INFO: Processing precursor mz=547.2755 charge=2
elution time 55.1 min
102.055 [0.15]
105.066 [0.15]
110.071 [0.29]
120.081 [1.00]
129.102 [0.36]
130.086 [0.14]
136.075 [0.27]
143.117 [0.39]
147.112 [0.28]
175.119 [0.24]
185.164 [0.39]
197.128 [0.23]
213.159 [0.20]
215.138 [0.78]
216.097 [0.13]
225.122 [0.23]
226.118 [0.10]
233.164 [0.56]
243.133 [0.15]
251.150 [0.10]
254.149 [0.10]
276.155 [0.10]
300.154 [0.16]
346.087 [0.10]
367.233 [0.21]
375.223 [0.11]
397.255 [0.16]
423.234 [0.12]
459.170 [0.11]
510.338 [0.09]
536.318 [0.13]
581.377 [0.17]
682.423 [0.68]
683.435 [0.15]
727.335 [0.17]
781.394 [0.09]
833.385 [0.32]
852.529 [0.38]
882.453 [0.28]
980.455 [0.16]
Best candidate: LFDDDIVEK (probable, 90%)
PTMs: none; Calculated mass: 1092.5339 Da; Explained intensity: 34%; Cleavages seen: 5 of 8; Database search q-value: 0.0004; Observed mass: 1092.536 Da
Fragment assignments:
imm(F)	120.08
a2	233.16
y1-H2O	129.10
y7	833.39
y1	147.11
y8	980.46
imm(E)	102.06
y1-NH3	130.09
y3	375.22
internal DDDI	459.17
internal DDD	346.09
y2	276.16

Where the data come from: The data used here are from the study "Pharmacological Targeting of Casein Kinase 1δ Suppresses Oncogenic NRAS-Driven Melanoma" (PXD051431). Sampled organism(s): Homo sapiens. Sample details: material: cells; treatment: bait: FLAG-S-USP46; extract: tandem affinity purification (anti-FLAG then S-protein). Digestion enzyme: trypsin. Mass spectrometer Q Exactive, fragmentation HCD.